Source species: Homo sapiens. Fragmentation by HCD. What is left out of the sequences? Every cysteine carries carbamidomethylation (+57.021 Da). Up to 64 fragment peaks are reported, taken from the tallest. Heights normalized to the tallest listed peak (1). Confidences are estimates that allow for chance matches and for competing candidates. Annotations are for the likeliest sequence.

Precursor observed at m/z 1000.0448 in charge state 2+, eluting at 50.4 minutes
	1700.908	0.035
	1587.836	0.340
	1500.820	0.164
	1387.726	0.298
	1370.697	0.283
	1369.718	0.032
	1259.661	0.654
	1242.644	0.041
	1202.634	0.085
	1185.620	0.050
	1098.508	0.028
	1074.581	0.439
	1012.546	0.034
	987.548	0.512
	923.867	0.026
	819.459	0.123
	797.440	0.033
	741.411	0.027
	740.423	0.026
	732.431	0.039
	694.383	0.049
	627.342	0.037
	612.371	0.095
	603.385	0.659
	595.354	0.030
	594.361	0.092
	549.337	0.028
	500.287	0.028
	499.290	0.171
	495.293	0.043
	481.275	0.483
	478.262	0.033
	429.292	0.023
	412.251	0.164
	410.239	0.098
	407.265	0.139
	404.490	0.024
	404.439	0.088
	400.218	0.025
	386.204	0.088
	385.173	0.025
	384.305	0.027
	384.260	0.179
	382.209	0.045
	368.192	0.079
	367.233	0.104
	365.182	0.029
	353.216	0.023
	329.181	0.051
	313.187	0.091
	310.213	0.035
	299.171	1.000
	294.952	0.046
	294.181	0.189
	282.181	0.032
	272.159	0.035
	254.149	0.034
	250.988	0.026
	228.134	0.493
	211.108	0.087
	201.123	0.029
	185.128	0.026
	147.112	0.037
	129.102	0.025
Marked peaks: 147.112 y1 +K | 294.181 y2 +F | 407.265 y3 +L | 603.385 y5 +PV | 732.431 y6 +E | 819.459 y7 +S | 987.548 y9 +PA | 1074.581 y10 +S | 1202.634 y11 +Q | 1259.661 y12 +G | 1387.726 y13 +Q | 1500.820 y14 +I | 1587.836 y15 +S | 1700.908 y16 +I | 228.134 b2 +VQ | 299.171 b3 +A | 412.251 b4 +I | 499.290 b5 +S | 612.371 b6 +I | 740.423 b7 +Q | 797.440 b8 +G | 1012.546 b10 +QS | 129.102 y1-H2O | 1185.620 y11-NH3 | 1242.644 y12-NH3 | 1369.718 y13-H2O | 1370.697 y13-NH3 | 211.108 b2-NH3 | 481.275 b5-H2O | 594.361 b6-H2O | 384.260 a4 | 185.128 AI internal | 201.123 IS internal | 254.149 AIS-H2O internal | 272.159 AIS internal | 310.213 PVL internal | 313.187 QAI internal | 329.181 SIQ internal | 385.173 PASE internal | 386.204 SIQG internal | 400.218 QAIS internal
Top hit: VQAISIQGQSPASEPVLFK, confident
Bond coverage: 15 of 18
Neutral mass: 1998.075 Da